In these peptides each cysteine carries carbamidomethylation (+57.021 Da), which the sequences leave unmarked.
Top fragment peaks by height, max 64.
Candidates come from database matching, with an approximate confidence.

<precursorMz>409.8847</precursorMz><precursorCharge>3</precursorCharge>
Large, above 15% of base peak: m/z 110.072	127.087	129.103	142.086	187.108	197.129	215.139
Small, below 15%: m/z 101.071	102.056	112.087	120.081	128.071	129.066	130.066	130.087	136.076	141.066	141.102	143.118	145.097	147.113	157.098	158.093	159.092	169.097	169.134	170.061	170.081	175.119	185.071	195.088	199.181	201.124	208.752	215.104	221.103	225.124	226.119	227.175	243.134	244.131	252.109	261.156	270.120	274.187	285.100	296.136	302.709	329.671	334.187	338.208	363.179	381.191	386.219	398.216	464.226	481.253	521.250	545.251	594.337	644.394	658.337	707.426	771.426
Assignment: DVELLLM(ox)HNK (near certain, 99%)
PTMs: oxidation on M7
Monoisotopic mass: 1226.6329 Da
Precursor mass error: -0.5 ppm
Share of listed intensity explained: 49%
Backbone bonds with an ion: 7 of 9
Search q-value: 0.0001
Protein match: Large ribosomal subunit protein eL32 (crp-63, Q7RXY1)
Position in protein: 82-91
Residues whose order the peaks leave open: D1-V2, E3-L4
Fragment annotation:
187.108,a2
129.103,y1-18
110.072,H immonium
398.216,y3
147.113,y1
481.253,y4-64
261.156,y2
594.337,y5-64
130.087,y1-17
545.251,y4
215.104,b2
102.056,E immonium
658.337,y5
707.426,y6-64
771.426,y6
386.219,y6^2+
329.671,y5^2+
244.131,y2-17
381.191,y3-17

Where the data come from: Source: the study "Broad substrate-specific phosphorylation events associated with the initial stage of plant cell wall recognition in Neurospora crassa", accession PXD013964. The sample originates from Neurospora crassa. The digestion used trypsin. Instrument of acquisition: Q Exactive.